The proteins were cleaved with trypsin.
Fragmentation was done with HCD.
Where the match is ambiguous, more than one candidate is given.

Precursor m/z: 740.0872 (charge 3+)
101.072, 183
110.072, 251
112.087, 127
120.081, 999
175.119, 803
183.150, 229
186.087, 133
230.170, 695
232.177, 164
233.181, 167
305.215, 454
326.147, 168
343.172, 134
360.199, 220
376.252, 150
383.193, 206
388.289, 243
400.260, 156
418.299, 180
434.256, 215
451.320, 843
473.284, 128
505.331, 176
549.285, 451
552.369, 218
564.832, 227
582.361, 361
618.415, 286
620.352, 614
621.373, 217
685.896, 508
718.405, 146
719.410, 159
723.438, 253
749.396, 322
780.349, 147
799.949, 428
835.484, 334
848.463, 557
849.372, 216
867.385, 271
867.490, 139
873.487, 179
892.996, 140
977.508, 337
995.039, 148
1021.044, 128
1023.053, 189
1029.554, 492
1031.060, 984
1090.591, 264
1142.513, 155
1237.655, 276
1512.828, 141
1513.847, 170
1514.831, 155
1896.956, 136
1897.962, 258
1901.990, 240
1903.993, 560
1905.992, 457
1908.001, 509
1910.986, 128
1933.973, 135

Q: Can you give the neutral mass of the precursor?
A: Evaluating 3 × (m/z − 1.00728) gives 2217.240 Da.

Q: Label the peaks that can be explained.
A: 175.12 -> y1 +R, 360.20 -> y3 +GQ, 473.28 -> y4 +L, 620.35 -> y5 +F, 749.40 -> y6 +E, 848.46 -> y7 +V, 977.51 -> y8 +E, 1090.59 -> y9 +L, 1237.66 -> y10 +F, 835.48 -> y11 2+ +K[+304.2071], 893.00 -> y12 2+ +D, 434.26 -> b1 +[+304.2071]-E, 549.29 -> b2 +D, 564.83 -> b4 2+ +K[+304.2071]F, 621.37 -> b5 2+ +L, 685.90 -> b6 2+ +E, 799.95 -> b8 2+ +VE, 873.49 -> b9 2+ +F, 343.17 -> y3-NH3, 101.07 -> immonium Q, 112.09 -> immonium R-NH3, 120.08 -> immonium F, 305.22 -> whole tag

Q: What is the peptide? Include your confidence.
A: [+304.2071]-EDK[+304.2071]FLEVEFLGQR (confidence 99%)

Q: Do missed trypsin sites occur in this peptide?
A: 1, on the C-terminal side of K3.